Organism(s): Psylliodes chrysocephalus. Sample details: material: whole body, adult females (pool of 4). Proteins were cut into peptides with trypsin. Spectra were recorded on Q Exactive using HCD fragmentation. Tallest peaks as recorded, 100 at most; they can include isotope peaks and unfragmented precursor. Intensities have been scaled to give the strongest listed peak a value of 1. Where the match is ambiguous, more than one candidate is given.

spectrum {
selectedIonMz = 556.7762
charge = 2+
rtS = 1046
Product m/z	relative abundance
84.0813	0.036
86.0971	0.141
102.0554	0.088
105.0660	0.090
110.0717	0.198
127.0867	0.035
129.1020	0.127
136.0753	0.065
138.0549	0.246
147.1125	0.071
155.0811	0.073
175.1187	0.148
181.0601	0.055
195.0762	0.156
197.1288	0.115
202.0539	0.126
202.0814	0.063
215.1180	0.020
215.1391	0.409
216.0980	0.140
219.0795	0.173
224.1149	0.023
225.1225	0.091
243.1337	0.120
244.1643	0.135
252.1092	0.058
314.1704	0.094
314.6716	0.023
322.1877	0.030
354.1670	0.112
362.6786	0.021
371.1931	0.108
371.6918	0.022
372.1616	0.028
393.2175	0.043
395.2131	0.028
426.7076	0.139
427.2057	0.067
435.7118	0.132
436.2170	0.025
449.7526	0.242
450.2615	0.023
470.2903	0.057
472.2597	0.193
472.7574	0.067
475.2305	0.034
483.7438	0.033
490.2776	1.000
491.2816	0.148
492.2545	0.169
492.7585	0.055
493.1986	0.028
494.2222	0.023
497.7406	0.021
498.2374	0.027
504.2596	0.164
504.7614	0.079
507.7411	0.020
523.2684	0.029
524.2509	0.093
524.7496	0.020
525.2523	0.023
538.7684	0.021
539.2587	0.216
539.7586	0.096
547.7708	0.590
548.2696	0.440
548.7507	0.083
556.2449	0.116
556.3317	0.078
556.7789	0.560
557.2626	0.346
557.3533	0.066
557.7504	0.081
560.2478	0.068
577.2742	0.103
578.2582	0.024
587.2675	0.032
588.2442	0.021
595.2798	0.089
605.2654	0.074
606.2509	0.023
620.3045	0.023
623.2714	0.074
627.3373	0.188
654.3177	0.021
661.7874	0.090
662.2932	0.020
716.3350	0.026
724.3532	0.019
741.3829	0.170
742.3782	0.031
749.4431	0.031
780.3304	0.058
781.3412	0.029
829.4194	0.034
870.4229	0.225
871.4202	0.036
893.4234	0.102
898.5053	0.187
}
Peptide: ELENHPAFR
Match probability: 99%
Could also be: -
Modified residues: none
Elemental formula: C49H73N15O15
Explained intensity: 55%
Cleavages seen: 8 of 8
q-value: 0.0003
Protein match: maleylacetoacetate isomerase (PSYICH_LOCUS11012, A0A9P0D2C6)
Species: Psylliodes chrysocephalus
Neutral mass: 1111.538 Da
Explained peaks: 86.0971 (Imm-L/I); 102.0554 (a1); 110.0717 (Imm-H); 175.1187 (y1); 215.1391 (a2); 224.1149 (NH-CO internal); 225.1225 (b2-H2O); 243.1337 (b2); 252.1092 (NH internal); 314.1704 (y5++); 314.6716 (y5++ isotope); 322.1877 (y2); 354.1670 (b3-H2O); 362.6786 (y6-NH3++); 371.1931 (y6++); 371.6918 (y6++ isotope); 393.2175 (y3); 426.7076 (y7-H2O++); 427.2057 (y7-H2O++ isotope); 435.7118 (y7++); 436.2170 (y7++ isotope); 483.7438 (y8-NH3++); 490.2776 (y4); 491.2816 (y4 isotope); 492.2545 (y8++); 492.7585 (y8++ isotope); 547.7708 (p-H2O++); 548.2696 (p-H2O++ isotope); 556.7789 (p++); 595.2798 (a5); 605.2654 (b5-H2O); 606.2509 (b5-NH3); 623.2714 (b5); 627.3373 (y5); 724.3532 (y6-NH3); 741.3829 (y6); 870.4229 (y7); 871.4202 (y7 isotope)